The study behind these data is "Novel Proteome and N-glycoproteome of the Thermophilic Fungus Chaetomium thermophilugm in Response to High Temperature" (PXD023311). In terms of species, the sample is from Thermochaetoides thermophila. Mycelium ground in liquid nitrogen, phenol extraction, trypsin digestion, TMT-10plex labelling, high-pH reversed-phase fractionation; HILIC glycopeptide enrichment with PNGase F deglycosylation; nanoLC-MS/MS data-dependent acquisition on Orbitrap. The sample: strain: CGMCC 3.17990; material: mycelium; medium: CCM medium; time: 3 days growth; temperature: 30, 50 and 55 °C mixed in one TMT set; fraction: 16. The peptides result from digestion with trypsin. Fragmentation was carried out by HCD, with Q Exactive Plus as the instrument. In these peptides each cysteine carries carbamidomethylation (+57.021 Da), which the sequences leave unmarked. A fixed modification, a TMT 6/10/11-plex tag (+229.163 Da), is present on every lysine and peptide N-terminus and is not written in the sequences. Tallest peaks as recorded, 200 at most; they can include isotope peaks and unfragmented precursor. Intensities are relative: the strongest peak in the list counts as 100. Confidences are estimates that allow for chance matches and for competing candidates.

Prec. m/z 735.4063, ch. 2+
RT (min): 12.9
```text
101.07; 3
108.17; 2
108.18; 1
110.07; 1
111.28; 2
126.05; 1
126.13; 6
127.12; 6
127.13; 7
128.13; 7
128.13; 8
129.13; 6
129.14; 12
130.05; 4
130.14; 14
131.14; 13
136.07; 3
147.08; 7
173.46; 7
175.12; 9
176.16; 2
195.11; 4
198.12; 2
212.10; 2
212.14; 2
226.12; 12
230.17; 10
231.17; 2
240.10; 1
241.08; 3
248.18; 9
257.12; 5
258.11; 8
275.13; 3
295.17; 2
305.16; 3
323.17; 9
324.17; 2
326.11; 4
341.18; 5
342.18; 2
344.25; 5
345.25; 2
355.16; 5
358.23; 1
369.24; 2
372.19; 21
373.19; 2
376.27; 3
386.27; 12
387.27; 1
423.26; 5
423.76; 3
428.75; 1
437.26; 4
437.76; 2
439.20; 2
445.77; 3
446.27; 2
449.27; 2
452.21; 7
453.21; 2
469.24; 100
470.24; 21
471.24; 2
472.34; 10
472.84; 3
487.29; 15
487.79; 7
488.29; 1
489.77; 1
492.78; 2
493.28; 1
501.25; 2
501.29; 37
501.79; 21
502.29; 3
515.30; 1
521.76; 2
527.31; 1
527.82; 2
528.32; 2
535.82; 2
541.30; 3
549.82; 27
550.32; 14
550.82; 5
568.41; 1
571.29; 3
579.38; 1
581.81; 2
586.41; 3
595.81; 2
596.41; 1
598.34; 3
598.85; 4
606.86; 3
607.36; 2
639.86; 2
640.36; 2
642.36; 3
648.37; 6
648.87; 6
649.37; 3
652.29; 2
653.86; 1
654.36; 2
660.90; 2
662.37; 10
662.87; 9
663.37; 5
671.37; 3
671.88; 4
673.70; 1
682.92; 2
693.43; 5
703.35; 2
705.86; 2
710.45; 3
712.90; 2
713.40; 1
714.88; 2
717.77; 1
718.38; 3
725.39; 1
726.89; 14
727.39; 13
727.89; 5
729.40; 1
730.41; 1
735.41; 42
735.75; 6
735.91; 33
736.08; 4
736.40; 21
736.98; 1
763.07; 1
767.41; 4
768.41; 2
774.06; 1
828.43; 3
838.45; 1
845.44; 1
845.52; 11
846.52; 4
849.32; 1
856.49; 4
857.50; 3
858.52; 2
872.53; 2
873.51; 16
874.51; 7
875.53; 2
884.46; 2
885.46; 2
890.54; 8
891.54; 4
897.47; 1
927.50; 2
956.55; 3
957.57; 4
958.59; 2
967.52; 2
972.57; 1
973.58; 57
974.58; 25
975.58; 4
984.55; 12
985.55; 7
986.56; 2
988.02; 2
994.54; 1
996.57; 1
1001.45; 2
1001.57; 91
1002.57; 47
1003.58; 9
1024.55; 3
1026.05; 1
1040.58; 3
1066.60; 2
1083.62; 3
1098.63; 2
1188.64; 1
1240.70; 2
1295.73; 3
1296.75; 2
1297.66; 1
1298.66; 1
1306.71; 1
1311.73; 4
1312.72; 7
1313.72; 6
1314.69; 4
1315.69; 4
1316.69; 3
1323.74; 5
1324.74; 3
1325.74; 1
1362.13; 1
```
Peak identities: 147.08 (y1 +Q), 275.13 (y2 +Q), 372.19 (y3 +P), 469.24 (y4 +P), 386.27 (b1 +R), 596.41 (b3 +PL), 710.45 (b4 +N), 873.51 (b5 +Y), 437.26 (b5^2), 1001.57 (b6 +Q), 501.29 (b6^2), 1098.63 (b7 +P), 549.82 (b7^2), 598.34 (b8^2 +P), 1323.74 (b9 +Q), 662.37 (b9^2), 257.12 (y2-H2O), 258.11 (y2-NH3), 355.16 (y3-NH3), 452.21 (y4-NH3), 579.38 (b3-NH3), 693.43 (b4-NH3), 856.49 (b5-NH3), 428.75 (b5-NH3^2), 984.55 (b6-NH3), 492.78 (b6-NH3^2), 541.30 (b7-NH3^2), 1306.71 (b9-NH3), 653.86 (b9-NH3^2), 568.41 (a3), 845.52 (a5), 973.58 (a6), 726.89 (precursor-NH3^2), 195.11 (internal-PP), 198.12 (internal-QP-CO), 226.12 (internal-QP), 323.17 (internal-QPP), 101.07 (Imm-Q), 136.07 (Imm-Y), 230.17 (intact tag), 126.13 (reporter), 127.12 (reporter), 127.13 (reporter), 128.13 (reporter), 128.13 (reporter), 129.13 (reporter), 129.14 (reporter), 130.14 (reporter), 131.14 (reporter), 231.17 (intact tag iso1), 324.17 (internal-QPP iso1), 373.19 (y3 iso1), 387.27 (b1 iso1), 437.76 (b5^2 iso1), 453.21 (y4-NH3 iso1), 470.24 (y4 iso1), 471.24 (y4 iso2), 493.28 (b6-NH3^2 iso1), 501.79 (b6^2 iso1), 502.29 (b6^2 iso2), 550.32 (b7^2 iso1), 550.82 (b7^2 iso2), 598.85 (b8^2 iso1), 662.87 (b9^2 iso1), 663.37 (b9^2 iso2), 727.39 (precursor-NH3^2 iso1), 727.89 (precursor-NH3^2 iso2), 846.52 (a5 iso1), 874.51 (b5 iso1), 974.58 (a6 iso1), 975.58 (a6 iso2), 985.55 (b6-NH3 iso1), 1002.57 (b6 iso1), 1003.58 (b6 iso2), 1324.74 (b9 iso1), 1325.74 (b9 iso2)
Top candidate: RPLNYQPPQQ (confidence 0.99)
Modifications: only the fixed ones
Calculated monoisotopic mass: 1468.7990 Da
Explained intensity: 66%
From protein: Cyclin-dependent kinases regulatory subunit (CTHT_0058520, G0SCV6)
Location: 114-123
Species: Chaetomium thermophilum
Precursor neutral mass: 1468.798 Da